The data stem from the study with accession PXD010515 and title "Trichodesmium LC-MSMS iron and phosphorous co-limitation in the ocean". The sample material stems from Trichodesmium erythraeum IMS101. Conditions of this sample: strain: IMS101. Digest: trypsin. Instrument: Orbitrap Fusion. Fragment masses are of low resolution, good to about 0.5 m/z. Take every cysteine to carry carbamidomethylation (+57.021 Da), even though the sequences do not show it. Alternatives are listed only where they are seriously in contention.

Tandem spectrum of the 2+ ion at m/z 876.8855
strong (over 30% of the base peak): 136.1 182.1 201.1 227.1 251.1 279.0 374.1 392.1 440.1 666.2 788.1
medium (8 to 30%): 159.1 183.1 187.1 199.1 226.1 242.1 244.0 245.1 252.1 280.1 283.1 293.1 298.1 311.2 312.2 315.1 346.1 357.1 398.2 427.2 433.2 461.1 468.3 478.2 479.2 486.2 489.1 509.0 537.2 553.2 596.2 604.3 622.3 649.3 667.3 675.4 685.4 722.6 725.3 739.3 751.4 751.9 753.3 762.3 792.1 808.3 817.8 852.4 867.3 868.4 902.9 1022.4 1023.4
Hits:
* DYISPEFYELQDAY - good, 90%
Monoisotopic mass: 1751.7566 Da; Error: -0.1 ppm; Cleavages seen: 5 of 13; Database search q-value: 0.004; Source protein: NAD(P)H-quinone oxidoreductase subunit J (ndhJ, Q10YT5); Observed mass: 1751.756 Da; Residues whose order the peaks leave open: D1-Y2, P5-F7, Y8-A13
Assigned peaks:
182.1,y1 +Y
279.0,b2 +DY
392.1,b3 +I
479.2,b4 +S
852.4,b7 +PEF
478.2,y4-H2O
374.1,b3-H2O
461.1,b4-H2O
251.1,a2
136.1,immonium Y